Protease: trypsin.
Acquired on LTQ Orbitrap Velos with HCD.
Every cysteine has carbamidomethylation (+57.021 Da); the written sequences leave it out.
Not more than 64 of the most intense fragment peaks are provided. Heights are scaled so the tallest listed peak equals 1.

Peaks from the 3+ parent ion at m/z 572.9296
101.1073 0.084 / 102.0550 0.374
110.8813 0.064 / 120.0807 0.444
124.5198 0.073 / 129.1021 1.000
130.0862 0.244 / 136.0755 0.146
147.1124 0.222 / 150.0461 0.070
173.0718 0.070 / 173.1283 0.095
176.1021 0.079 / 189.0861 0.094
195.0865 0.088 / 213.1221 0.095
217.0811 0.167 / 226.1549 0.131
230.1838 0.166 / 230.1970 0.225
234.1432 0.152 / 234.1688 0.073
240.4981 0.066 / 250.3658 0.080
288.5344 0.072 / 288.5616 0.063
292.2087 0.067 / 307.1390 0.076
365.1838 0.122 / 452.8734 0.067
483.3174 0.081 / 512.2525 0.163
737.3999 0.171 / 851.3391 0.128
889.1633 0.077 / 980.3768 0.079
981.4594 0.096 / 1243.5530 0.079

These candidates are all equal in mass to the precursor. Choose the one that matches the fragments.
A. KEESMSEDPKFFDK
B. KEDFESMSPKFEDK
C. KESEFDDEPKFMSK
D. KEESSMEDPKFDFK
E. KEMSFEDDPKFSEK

C; KESEFDDEPKFMSK. The b and y ion matches total 2 for A, 2 for B, 9 for C, 2 for D and 1 for E.

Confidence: near certain
What each peak is:
101.11	a1+
102.06	Imm-E
120.08	Imm-F
129.10	y1-H2O+
130.09	y1-NH3+
147.11	y1+
234.14	y2+
365.18	y3+
512.25	y4+
737.40	y6+
851.34	b7+
980.38	b8+
981.46	y8+
1243.55	y10+